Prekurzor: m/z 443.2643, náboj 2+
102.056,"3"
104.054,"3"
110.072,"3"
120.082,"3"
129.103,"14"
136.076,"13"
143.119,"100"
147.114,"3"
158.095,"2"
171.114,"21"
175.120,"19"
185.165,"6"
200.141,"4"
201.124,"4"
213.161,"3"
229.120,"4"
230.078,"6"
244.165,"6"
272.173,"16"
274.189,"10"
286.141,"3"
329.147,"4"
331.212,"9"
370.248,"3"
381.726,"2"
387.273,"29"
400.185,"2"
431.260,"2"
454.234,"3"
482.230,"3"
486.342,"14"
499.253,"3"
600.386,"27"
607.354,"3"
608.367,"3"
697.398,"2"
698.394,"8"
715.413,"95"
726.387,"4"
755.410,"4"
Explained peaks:
mz,ion
143.119,a2
158.095,y1-NH3
171.114,b2
175.120,y1
185.165,VL-CO internal
201.124,ID-CO internal
213.161,VL internal
229.120,ID internal
230.078,DN internal
274.189,y2
286.141,b3
329.147,DNV internal
370.248,y3-NH3
387.273,y3
400.185,b4
482.230,b5-NH3
486.342,y4
499.253,b5
600.386,y5
697.398,y6-H2O
715.413,y6
Top hit: GIDNVLVR
Confidence: confident, 99%
Next best: none
Mods: none
Elemental formula: C38H68N12O12
Precursor error: +6.9 ppm
Share of listed intensity explained: 77%
Cleavages seen: 6 of 7
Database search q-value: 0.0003
Source protein: GTP diphosphokinase (DEACI_2374, A0A8S0XXG4)
Location: 579-586
Species: Acididesulfobacillus acetoxydans

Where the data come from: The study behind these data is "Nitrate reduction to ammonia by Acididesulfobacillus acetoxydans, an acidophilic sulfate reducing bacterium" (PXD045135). Taxonomy: Acididesulfobacillus acetoxydans. Proteolytic enzyme: trypsin. Measured on Orbitrap Exploris 480 (HCD).